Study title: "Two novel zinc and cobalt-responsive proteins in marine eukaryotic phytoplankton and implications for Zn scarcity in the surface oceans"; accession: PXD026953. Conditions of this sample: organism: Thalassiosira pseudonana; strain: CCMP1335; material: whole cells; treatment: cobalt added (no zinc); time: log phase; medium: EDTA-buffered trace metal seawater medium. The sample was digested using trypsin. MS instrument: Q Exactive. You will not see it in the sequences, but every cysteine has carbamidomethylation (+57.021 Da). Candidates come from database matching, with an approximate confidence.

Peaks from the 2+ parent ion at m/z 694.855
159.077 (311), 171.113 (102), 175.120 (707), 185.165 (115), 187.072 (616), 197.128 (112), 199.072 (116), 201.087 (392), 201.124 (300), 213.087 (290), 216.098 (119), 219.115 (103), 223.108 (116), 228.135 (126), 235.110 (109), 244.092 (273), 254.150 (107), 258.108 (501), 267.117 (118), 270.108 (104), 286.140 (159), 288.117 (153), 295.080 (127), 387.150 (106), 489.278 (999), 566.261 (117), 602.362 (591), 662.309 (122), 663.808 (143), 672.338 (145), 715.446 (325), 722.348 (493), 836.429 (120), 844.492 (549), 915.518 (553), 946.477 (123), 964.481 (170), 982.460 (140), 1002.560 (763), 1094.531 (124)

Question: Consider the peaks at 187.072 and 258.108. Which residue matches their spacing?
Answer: Delta = 71.036; match: alanine (A) (residue mass 71.037).

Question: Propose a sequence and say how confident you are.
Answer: GEAESAELIGSAVR
Confidence: confident

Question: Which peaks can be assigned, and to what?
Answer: a2 (159.08), int IG (171.11), y1 (175.12), b2 (187.07), int EA (201.09), int GSA (216.10), b3 (258.11), int AES-H2O (270.11), int AES (288.12), b4 (387.15), y5 (489.28), y6 (602.36), y7 (715.45), y8 (844.49), y9 (915.52), y10 (1002.56)

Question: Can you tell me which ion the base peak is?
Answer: m/z 489.278 is due to y5, that is, the last 5 residues (GSAVR), charge 1+.

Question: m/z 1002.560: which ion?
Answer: m/z: 1002.560 | Ion: y10 | Description: the last 10 residues (SAELIGSAVR), charge 1+

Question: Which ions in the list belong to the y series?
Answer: y1, y5, y6, y7, y8, y9 and y10.